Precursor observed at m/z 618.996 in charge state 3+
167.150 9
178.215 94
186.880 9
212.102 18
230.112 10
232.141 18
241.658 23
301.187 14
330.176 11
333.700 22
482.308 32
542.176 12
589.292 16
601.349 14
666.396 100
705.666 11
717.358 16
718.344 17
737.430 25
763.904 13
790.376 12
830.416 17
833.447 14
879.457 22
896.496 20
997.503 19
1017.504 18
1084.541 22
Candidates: {"ASAVLSK(gg)SMEAPSPPLR": "probable, 90%"}
PTMs: a diglycine remnant of ubiquitin on K7 | Elemental formula: C79H135N23O26S | Calculated monoisotopic mass: 1853.9669 Da | Matched intensity: 44% | Bonds covered: 6 of 16 | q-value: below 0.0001 | Protein's organism: Homo sapiens | Observed mass: 1853.966 Da
Annotation: 212.102 = b(3)-H2O, 230.112 = b(3), 241.658 = y(4)++, 330.176 = internal SK(gg), 333.700 = y(6)++, 482.308 = y(4), 666.396 = y(6), 737.430 = y(7), 763.904 = y(13)++, 1084.541 = y(10)

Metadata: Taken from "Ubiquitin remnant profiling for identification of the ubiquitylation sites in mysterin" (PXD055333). Sample origin: Homo sapiens. The study maps ubiquitylation sites in the ubiquitin ligase mysterin by ubiquitin remnant (K-ε-GG) profiling. HEK293T cells transiently expressed FLAG-tagged wild-type mysterin or its RING finger, RZ finger, ATPase, or combined mutants, or an empty mock control, each in duplicate. Conditions of this sample: strain: HEK293T; material: cells; genotype: mysterin RING finger mutant (H4014N) overexpression; extract: K-ε-GG ubiquitin remnant peptide enrichment. Proteins were digested with trypsin. Fragmentation by HCD; spectra measured on Orbitrap Fusion Lumos.